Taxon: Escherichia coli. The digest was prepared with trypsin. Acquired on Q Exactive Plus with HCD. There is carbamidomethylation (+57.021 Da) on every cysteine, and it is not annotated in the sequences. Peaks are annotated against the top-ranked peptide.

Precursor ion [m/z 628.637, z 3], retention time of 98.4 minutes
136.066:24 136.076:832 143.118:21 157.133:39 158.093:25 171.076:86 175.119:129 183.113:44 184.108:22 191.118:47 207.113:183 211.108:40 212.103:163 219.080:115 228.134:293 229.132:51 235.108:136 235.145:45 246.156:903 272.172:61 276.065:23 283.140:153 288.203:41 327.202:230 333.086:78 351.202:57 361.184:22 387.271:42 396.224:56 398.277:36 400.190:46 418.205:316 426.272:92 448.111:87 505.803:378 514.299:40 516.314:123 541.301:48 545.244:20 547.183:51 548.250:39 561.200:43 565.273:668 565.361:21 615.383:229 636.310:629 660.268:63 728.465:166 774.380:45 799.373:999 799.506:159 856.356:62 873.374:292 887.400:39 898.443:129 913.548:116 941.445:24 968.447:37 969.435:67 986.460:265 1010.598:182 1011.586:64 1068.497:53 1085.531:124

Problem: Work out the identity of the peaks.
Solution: 136.076 [Imm-Y]; 158.093 [y1-NH3]; 175.119 [y1]; 207.113 [internal YA-CO]; 211.108 [b2-NH3]; 228.134 [b2]; 229.132 [y2-NH3]; 235.108 [internal YA]; 246.156 [y2]; 276.065 [internal DC]; 283.140 [y5++]; 327.202 [b3]; 333.086 [internal DCG]; 361.184 [y3]; 398.277 [a4]; 400.190 [y7++]; 418.205 [y4]; 426.272 [b4]; 448.111 [internal DCGD]; 541.301 [b5]; 548.250 [y5-NH3]; 565.273 [y5]; 636.310 [y6]; 799.373 [y7]; 856.356 [b8-NH3]; 873.374 [b8]; 898.443 [y8]; 968.447 [b9-H2O]; 969.435 [b9-NH3]; 986.460 [b9]; 1068.497 [b10-NH3]; 1085.531 [b10]

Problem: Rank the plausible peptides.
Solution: LNVVDCGDLVYAFGDAR
How sure: confident

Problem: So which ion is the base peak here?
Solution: At m/z 799.373: y7, corresponding to the last 7 residues (YAFGDAR), charge 1+.

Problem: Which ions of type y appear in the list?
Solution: y1, y2, y3, y4, y5, y6, y7 and y8.

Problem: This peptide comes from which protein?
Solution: Agmatinase (speB, P60652), residues 83 to 99.